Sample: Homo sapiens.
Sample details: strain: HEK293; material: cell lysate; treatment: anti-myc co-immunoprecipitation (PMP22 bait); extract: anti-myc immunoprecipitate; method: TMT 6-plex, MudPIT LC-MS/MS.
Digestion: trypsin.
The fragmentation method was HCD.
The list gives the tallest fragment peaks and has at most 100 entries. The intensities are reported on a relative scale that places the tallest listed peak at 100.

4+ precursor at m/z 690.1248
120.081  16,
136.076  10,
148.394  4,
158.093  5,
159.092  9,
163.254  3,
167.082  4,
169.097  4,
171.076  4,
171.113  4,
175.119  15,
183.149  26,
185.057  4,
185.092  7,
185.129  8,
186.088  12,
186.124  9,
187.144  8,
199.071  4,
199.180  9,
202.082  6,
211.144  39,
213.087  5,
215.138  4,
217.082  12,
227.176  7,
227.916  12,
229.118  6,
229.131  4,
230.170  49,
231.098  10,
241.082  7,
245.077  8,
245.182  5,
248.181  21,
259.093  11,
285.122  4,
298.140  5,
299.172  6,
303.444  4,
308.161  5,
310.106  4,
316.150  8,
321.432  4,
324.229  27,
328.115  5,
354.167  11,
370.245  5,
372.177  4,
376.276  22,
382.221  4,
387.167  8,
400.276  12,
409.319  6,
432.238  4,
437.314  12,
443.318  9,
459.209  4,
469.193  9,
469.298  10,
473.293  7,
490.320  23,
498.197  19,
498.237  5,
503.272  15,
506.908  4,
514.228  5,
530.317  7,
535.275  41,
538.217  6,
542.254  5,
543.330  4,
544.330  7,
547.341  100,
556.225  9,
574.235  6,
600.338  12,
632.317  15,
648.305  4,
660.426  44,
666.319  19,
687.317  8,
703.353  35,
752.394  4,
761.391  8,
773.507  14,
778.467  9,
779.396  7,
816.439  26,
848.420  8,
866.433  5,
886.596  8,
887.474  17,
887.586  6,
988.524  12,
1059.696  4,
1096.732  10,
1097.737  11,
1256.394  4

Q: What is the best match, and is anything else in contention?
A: EELDSLMTDETIANVPILILGNK[TMT6plex], confident, 99%

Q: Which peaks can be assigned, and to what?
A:
230.170	intact tag
231.098	a2
241.082	b2-H2O
259.093	b2
298.140	LDS-H2O internal
299.172	IAN internal
316.150	LDS internal
324.229	PIL internal
354.167	b3-H2O
372.177	b3
376.276	y1
437.314	PILI internal
459.209	DETI internal
469.193	b4-H2O
473.293	y2-NH3
490.320	y2
530.317	y3-NH3
547.341	y3
556.225	b5-H2O
574.235	b5
660.426	y4
687.317	b6
773.507	y5
886.596	y6
1096.732	y8
1097.737	y8 isotope

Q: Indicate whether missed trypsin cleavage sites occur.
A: The peptide contains none.

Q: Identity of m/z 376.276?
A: The annotation at m/z 376.276 is y1, which stands for the last residue (K), charge 1+.

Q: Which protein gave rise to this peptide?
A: Small COPII coat GTPase SAR1B (SAR1B, Q9Y6B6), residues 113 to 135.

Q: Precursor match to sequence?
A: That is an error of -0.7 ppm, since the calculated m/z is 690.1253.